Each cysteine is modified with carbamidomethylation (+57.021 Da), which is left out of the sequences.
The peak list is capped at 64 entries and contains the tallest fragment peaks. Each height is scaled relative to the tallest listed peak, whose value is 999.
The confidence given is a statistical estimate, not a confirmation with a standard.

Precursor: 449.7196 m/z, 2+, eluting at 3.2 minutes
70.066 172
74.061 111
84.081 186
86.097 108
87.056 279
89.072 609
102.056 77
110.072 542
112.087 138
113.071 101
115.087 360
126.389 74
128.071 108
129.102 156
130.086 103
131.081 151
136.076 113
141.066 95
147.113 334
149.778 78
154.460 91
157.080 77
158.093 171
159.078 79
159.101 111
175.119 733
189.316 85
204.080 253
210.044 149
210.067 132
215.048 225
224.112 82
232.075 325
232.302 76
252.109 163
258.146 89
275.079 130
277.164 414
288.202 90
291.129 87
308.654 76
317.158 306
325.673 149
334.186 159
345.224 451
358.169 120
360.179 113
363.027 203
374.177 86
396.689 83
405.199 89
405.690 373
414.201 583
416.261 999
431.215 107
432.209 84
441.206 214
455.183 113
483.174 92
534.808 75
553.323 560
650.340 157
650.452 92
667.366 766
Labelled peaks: 175.12 (y1), 288.20 (y2), 345.22 (y3), 416.26 (y4), 553.32 (y5), 277.16 (y5(2+)), 667.37 (y6), 334.19 (y6(2+)), 414.20 (y7(2+)), 232.08 (b2), 483.17 (b4), 158.09 (y1-NH3), 650.34 (y6-NH3), 325.67 (y6-NH3(2+)), 405.69 (y7-NH3(2+)), 204.08 (a2), 455.18 (a4), 441.21 (p-NH3(2+)), 224.11 (int(NH-CO)), 252.11 (int(NH)), 275.08 (int(CN)), 86.10 (Imm-L/I), 87.06 (Imm-N), 110.07 (Imm-H), 112.09 (Imm-R-NH3)
Candidate: ACNHAGIR (99%)
PTMs: only the fixed ones; Molecular formula: C35H59N15O11S; Theoretical neutral mass: 897.4239 Da; Error: +0.8 ppm; Backbone bonds with an ion: 7 of 7; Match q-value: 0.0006; Neutral mass: 897.425 Da; Order not fixed by the main ion series: none

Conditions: The study covers Caenorhabditis elegans and Homo sapiens. Digested with trypsin. Instrument and fragmentation method: Q Exactive HF, HCD.